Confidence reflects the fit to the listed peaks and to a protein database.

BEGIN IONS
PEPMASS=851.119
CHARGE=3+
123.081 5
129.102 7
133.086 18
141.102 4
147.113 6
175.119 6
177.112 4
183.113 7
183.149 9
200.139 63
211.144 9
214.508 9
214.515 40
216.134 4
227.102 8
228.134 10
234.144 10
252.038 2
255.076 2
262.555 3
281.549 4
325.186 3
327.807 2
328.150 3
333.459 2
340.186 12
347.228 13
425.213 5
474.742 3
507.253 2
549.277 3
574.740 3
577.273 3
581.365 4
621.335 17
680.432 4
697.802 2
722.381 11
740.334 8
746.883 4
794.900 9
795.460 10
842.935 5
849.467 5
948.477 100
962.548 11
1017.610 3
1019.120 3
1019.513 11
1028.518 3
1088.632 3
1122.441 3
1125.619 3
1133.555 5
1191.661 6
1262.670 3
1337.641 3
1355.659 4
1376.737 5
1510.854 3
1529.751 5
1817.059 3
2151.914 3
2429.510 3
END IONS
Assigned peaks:
y1 +R: 175.12
y3 +YS: 425.21
y5 +PV: 621.34
y6 +T: 722.38
y8 +PE: 948.48
y8^2+: 474.74
y9 +A: 1019.51
y10 +N: 1133.56
y14: 1529.75
b2 +NI: 228.13
b3 +P: 325.19
y4-NH3: 507.25
a2: 200.14
int IP-CO: 183.15
int IP: 211.14
int PE: 227.10
int PET: 328.15
int PLE: 340.19
int PLEIK: 581.37
int PLEIKV: 680.43
Putative peptide: NIPLEIKVDPAVENAPETPVYSR (confidence 90%)
Theoretical neutral mass: 2550.3330 Da
Share of listed intensity explained: 53%
Bond coverage: 10 of 22
Protein: Probable peptidyl-prolyl cis-trans isomerase sll0227 (sll0227, P72704)
Protein positions: 139-161
Organism: Synechocystis sp.
Order not fixed by the main ion series: N1-I2, L4-D9, P10-E13, P16-E17, P19-V20, Y21-S22

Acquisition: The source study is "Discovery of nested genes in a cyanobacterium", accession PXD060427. The sample was sourced from Synechocystis sp. PCC 6803. The sample: strain: PCC 6803 wild type; material: cells; genotype: wild type carrying rhamnose-inducible FLAG-tagged protein plasmid; medium: CD medium, high-density cultivation; time: 24 h after rhamnose induction; extract: anti-FLAG co-immunoprecipitation eluate. Proteins were cut into peptides with trypsin. Analysis was carried out on Q Exactive HF. Where isotope peaks gave a fragment's charge, it was converted to its singly charged m/z.